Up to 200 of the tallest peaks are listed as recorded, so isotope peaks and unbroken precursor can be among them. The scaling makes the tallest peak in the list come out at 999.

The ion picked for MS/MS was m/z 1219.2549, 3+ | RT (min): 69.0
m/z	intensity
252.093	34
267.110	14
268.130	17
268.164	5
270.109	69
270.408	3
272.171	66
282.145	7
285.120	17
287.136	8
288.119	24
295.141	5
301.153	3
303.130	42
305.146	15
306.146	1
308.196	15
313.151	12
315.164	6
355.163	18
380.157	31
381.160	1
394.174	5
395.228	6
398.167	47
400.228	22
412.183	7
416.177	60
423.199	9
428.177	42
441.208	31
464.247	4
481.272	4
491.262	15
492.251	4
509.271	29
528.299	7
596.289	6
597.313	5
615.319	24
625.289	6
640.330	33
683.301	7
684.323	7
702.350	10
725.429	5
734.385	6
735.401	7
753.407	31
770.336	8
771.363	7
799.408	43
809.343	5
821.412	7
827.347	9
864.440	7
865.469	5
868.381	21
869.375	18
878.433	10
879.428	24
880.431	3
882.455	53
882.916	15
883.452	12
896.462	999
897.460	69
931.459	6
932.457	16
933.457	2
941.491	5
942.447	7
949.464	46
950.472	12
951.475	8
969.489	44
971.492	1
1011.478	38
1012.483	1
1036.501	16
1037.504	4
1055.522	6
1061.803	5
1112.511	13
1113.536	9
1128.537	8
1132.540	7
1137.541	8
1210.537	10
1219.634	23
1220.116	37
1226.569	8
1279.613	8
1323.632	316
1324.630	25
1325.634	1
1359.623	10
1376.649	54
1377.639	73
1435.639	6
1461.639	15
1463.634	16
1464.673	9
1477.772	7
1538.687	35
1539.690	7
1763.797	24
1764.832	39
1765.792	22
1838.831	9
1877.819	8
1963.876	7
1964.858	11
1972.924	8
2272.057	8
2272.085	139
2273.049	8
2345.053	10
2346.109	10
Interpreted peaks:
y2 +PR	272.171
y3 +Q	400.228
y5 +SQ	615.319
y6 +S	702.350
y7 +P	799.408
y8 +P	896.462
y9 +D	1011.478
y10 +T	1112.511
y11 +N	1226.569
y12 +P	1323.632
y14 +SQ	1538.687
y16 +PQ	1763.797
y21	2272.085
b3 +[+42.0106]-ASS	288.119
b4 +Q	416.177
y5-H2O	597.313
y8-H2O	878.433
y8-NH3	879.428
b3-H2O	270.109
b4-H2O	398.167
b7-H2O	683.301
b8-H2O	770.336
b9-H2O	827.347
b13-H2O	1279.613
b15-NH3	1464.673
b20-NH3	1972.924
internal-GPI	268.164
internal-SPP	282.145
internal-SSQ-H2O	285.120
internal-SQP-H2O	295.141
internal-SSQ	303.130
internal-PPI	308.196
internal-SQP	313.151
internal-ISN	315.164
internal-SPPI	395.228
internal-PNTD	428.177
internal-PQSQ	441.208
internal-PPISN	509.271
internal-PPSSQQ	625.289
y8-NH3 13C	880.431
y8 13C	897.460
y9 13C	1012.483
y12 13C	1324.630
y12 13C2	1325.634
y14 13C	1539.690
Peptide: [+42.0106]-ASSQPTSSGPILESPPISNPQSQPNTDPPSSQQPR, 0.90
Calculated mass: 3654.7398 Da
Precursor mass error: +0.8 ppm
Explained intensity: 69%
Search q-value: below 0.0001
Protein: Sterol 3-beta-glucosyltransferase (SMACR_08632, A0A8S8ZMX6)
Protein positions: 2-36
Neutral mass: 3654.743 Da

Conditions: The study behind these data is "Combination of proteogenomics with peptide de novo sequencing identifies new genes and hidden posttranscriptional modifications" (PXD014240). organism=Sordaria macrospora. Recorded for this sample: strain: R19027 (wild type); genotype: wild type; genome: PRJNA391581; material: mycelium; time: 7 days; medium: BMM liquid medium; method: trypsin digestion, pH 8. Digestion: trypsin.